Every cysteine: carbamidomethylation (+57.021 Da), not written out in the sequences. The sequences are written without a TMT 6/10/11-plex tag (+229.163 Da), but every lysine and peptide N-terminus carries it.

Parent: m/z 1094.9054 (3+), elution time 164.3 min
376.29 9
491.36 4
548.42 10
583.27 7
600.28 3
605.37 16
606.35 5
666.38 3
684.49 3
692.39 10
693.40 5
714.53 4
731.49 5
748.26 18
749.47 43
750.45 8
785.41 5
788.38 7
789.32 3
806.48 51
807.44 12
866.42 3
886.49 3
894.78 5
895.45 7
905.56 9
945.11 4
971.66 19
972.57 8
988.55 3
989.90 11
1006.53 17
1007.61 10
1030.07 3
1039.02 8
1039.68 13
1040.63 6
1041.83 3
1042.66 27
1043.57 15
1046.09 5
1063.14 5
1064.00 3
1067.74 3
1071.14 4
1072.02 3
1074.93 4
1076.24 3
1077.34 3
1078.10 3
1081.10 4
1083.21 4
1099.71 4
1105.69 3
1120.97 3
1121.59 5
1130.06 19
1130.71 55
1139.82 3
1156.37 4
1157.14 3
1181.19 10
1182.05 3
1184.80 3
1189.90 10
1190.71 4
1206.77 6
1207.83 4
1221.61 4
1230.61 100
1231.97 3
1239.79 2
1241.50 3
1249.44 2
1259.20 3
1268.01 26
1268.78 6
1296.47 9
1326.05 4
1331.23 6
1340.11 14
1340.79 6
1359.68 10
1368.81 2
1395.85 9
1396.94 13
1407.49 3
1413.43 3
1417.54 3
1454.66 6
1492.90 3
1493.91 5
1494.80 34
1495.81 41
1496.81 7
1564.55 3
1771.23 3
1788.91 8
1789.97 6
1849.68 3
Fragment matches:
376.29,y1
491.36,y2
548.42,y3
605.37,y4
692.39,y5
749.47,y6
806.48,y7
905.56,y8
1006.53,y9
1105.69,y10
1206.77,y11
1788.91,y17
714.53,b5
785.41,b6
971.66,b7
1042.66,b8
1099.71,b9
1395.85,b12
1494.80,b13
989.90,b18^2
1039.02,b19^2
1189.90,b22^2
1268.01,b24^2
1296.47,b25^2
1340.11,b26^2
1396.94,b28^2
731.49,y6-H2O
988.55,y9-H2O
1130.06,b21-H2O^2
1230.61,b23-H2O^2
606.35,y4 iso1
693.40,y5 iso1
750.45,y6 iso1
807.44,y7 iso1
972.57,b7 iso1
1007.61,y9 iso1
1043.57,b8 iso1
1207.83,y11 iso1
1789.97,y17 iso1
Potential peptides: {"NGVVDAWAGPAQVPEEGAVTVTVGGSGGDK": "99%"}
Modifications: only the fixed ones; Formula: C137[13C]8H230N36[15N]2O48; Calculated monoisotopic mass: 3281.6934 Da; Mass error: +0.3 ppm; Intensity explained: 62%; Bond coverage: 19 of 29; Source protein: Leukosialin (SPN, P16150); Residues: 297-326; Organism: Homo sapiens

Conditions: Species: Homo sapiens. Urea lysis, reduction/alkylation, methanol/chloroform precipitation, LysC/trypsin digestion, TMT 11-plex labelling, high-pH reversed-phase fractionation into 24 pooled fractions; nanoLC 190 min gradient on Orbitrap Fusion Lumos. Sample conditions: run type: fraction series; strain: Jurkat; material: cells; health: T-cell acute lymphoblastic leukemia cell line; time: 4 hours; tmt channels: vehicle (DMSO) x3, ALV1 1 µM, ALV2 1 µM; fraction: 23. The digestion used trypsin. Fragmentation by CID; spectra measured on Orbitrap Fusion Lumos. Expect fragment mass errors of up to 0.5 m/z.